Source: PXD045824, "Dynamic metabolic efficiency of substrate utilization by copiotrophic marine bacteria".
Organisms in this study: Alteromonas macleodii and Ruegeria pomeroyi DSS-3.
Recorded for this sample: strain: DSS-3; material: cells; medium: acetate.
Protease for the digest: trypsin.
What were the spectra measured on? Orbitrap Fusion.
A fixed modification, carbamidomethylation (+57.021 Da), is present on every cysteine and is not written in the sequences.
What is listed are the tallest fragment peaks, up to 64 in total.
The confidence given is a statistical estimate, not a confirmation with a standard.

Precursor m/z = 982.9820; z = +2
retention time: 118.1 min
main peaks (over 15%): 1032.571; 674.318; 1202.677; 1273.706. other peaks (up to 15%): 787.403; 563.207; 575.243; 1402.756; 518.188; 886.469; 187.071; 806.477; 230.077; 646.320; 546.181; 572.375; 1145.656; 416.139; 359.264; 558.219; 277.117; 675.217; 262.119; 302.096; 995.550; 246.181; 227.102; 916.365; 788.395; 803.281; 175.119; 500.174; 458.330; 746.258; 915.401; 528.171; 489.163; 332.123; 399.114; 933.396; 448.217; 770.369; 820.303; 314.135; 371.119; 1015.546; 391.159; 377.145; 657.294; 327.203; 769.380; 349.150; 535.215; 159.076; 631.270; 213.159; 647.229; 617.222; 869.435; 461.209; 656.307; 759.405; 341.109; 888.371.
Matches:
1. GEDNFEAGIPESFNVLVK (very strong, 99%)
Mods: none
Intensity explained: 70%
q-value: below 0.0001
Organism: Ruegeria pomeroyi
Precursor neutral mass: 1963.949 Da
Residues the ladder does not order: G1-E2, P10-E11, S12-F13, V17-K18
Ion assignments:
1032.571  y9
1202.677  y11
1273.706  y12
563.207  b5
575.243  internal PESFN
1402.756  y13
187.071  b2
806.477  y7
230.077  internal DN
546.181  b5-NH3
572.375  y5
1145.656  y10
416.139  b4
359.264  y3
277.117  internal FE
675.217  b6-NH3
262.119  internal NF
302.096  b3
246.181  y2
227.102  internal PE
916.365  b9-NH3
803.281  b8-NH3
458.330  y4
746.258  b7-NH3
399.114  b4-NH3
933.396  b9
448.217  internal SFNV
820.303  b8
314.135  internal PES
1015.546  y9-NH3
391.159  internal NFE
377.145  internal DNF
327.203  internal NVL
349.150  internal SFN
535.215  a5
159.076  a2
213.159  internal VL